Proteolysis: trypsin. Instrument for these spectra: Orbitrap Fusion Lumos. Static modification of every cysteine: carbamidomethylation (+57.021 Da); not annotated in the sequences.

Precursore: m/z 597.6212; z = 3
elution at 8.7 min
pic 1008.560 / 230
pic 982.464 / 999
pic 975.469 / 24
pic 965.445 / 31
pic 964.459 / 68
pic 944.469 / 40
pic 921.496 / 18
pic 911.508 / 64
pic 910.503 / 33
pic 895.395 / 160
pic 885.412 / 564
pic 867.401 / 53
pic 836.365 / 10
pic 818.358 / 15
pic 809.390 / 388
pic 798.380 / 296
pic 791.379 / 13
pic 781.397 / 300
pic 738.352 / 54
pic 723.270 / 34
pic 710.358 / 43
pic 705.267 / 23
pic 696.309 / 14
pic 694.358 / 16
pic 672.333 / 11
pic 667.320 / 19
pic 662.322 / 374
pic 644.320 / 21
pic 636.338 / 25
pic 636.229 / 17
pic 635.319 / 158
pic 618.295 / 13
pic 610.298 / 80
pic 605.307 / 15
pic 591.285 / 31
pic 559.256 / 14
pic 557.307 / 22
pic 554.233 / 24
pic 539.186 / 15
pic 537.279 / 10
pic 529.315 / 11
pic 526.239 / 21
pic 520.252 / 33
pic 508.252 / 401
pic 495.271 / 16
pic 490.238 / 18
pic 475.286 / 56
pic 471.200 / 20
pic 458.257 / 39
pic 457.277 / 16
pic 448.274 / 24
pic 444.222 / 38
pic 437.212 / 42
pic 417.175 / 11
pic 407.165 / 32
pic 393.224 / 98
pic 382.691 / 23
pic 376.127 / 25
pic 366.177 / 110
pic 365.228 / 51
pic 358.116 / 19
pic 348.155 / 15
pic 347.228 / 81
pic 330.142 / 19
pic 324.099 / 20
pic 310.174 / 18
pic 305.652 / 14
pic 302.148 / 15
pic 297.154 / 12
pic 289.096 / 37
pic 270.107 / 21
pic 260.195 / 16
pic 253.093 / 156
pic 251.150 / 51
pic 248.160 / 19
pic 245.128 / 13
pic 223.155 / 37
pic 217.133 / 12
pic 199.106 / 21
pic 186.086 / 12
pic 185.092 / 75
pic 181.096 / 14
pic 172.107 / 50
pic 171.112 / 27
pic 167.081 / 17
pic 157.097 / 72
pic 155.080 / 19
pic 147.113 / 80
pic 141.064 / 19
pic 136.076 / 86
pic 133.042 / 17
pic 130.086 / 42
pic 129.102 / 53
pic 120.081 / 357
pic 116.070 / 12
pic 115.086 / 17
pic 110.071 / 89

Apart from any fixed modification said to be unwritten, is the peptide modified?
No, nothing to report.

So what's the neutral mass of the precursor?
Multiplying (m/z − 1.00728) by 3 gives a neutral mass of 1789.842 Da.

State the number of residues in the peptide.
Residues: 16.

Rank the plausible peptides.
{"AALHDPGFPSYCQSLK": "99%"}

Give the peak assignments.
982.46: y(8), 885.41: y(7), 508.25: b(5), 809.39: b(8), 662.32: b(7), 120.08: F immonium, 781.40: a(8), 798.38: y(6), 635.32: y(5), 253.09: internal HD, 366.18: internal LHD, 393.22: b(4), 110.07: H immonium, 136.08: Y immonium, 347.23: y(3), 147.11: y(1), 185.09: internal PS, 157.10: internal PS-CO, 964.46: y(8)-H2O, 475.29: y(4), 867.40: y(7)-H2O, 129.10: y(1)-H2O, 365.23: a(4), 251.15: internal LH, 130.09: y(1)-NH3, 437.21: internal ALHD, 458.26: y(4)-NH3, 223.16: internal LH-CO, 289.10: internal CQ, 723.27: internal PSYCQS, 407.17: internal HDPG, 965.45: y(8)-NH3, 376.13: internal CQS, 975.47: b(10)-H2O, 644.32: b(7)-H2O, 270.11: internal DPG, 324.10: internal YC, 155.08: internal PG, 330.14: internal PSY-H2O, 358.12: internal CQS-H2O, 490.24: b(5)-H2O, 115.09: a(2), 167.08: internal PS-H2O, 133.04: C(cam) immonium, 260.20: y(2), 457.28: y(4)-H2O, 302.15: internal PGF, 605.31: b(6), 348.16: internal PSY, 791.38: b(8)-H2O, 245.13: internal FP, 618.30: y(5)-NH3, 217.13: internal FP-CO, 417.18: internal DPGF

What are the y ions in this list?
y1, y2, y3, y4, y5, y6, y7 and y8.

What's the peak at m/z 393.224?
m/z 393.224, ion b(4), the first 4 residues (AALH), charge 1+.

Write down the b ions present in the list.
b4, b5, b6, b7 and b8.

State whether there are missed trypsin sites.
There are none.